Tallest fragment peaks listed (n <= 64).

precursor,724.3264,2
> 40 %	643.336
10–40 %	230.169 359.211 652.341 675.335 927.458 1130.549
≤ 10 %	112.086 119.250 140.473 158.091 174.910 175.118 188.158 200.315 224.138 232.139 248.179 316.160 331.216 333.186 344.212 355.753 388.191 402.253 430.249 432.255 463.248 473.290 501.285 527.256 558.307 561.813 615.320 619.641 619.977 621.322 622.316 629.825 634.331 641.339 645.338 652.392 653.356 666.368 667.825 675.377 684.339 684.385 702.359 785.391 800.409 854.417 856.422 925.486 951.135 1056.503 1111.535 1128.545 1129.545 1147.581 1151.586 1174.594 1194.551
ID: (+229.16)-EAAGSGM(+15.99)S(+79.97)VTGR 98%
PTMs: a TMT 6/10/11-plex tag on the N-terminus, oxidation on M7 and phosphorylation on S8
Error: +0.4 ppm
Bonds covered: 10 of 11
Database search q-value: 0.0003
Species: Chlamydomonas reinhardtii
Measured neutral mass: 1446.638 Da
Order not shown by the fragments: M7-S8
Peak identities:
m/z 175.12: y(1)
m/z 232.14: y(2)
m/z 333.19: y(3)
m/z 432.26: y(4)
m/z 359.21: b(1)
m/z 430.25: b(2)
m/z 501.29: b(3)
m/z 558.31: b(4)
m/z 645.34: b(5)
m/z 702.36: b(6)
m/z 158.09: y(1)-NH3
m/z 316.16: y(3)-NH3
m/z 785.39: b(7)-CH4SO
m/z 331.22: a(1)
m/z 402.25: a(2)
m/z 473.29: a(3)
m/z 675.34: precursor-H3PO4++
m/z 112.09: immonium R-NH3
m/z 230.17: cleaved tag

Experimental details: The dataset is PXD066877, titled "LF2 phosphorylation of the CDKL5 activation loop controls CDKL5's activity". The specimen is from Chlamydomonas reinhardtii. The sample: method: TMT 6-plex, Q Exactive Plus. Peptides were generated by digestion with trypsin. Precursor fragmentation: HCD.